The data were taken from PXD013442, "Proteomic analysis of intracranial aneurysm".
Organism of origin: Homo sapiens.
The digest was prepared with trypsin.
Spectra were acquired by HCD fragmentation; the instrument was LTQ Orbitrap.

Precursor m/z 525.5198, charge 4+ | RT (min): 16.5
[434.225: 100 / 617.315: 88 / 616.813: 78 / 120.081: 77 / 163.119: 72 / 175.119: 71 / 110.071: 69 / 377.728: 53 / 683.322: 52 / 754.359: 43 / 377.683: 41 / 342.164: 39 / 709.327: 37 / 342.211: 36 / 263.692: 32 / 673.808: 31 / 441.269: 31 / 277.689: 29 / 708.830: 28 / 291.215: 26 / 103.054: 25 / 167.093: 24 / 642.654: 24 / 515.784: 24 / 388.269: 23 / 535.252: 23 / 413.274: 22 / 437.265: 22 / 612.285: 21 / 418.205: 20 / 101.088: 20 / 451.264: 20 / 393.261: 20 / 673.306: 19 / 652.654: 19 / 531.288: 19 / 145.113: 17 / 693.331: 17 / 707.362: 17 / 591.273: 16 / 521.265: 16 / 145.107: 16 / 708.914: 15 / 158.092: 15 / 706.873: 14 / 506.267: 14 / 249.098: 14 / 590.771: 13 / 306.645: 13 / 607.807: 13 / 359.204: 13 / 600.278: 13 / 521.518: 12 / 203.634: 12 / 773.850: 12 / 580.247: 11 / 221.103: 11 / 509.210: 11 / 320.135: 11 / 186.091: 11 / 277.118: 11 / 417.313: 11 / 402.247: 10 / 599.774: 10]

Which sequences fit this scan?
1. [iTRAQ4plex]-K[iTRAQ4plex]HEAFESDLAAH[Carbamidomethyl]QDR	0.90

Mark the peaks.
[(110.071, "immonium H"), (120.081, "immonium F"), (158.092, "y1-17"), (175.119, "y1"), (277.118, "int. FE"), (277.689, "b2(2+)"), (306.645, "y4(2+)"), (342.164, "y5(2+)"), (342.211, "b3(2+)"), (377.683, "y6(2+)"), (377.728, "b4(2+)"), (417.313, "b1"), (418.205, "y3"), (434.225, "y7(2+)"), (451.264, "b5(2+)"), (509.210, "int. AH[Carbamidomethyl]QD"), (515.784, "b6(2+)"), (521.265, "parent-17(4+)"), (521.518, "parent-17(4+)+i"), (535.252, "y9(2+)"), (590.771, "y10-18(2+)"), (591.273, "y10-17(2+)"), (599.774, "y10(2+)"), (600.278, "y10(2+)+i"), (607.807, "b8-18(2+)"), (612.285, "y4"), (616.813, "b8(2+)"), (617.315, "b8(2+)+i"), (673.306, "y11(2+)"), (673.808, "y11(2+)+i"), (683.322, "y5"), (708.830, "y12(2+)"), (709.327, "y12(2+)+i"), (754.359, "y6")]

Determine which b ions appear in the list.
b1, b2, b3, b4, b5, b6 and b8.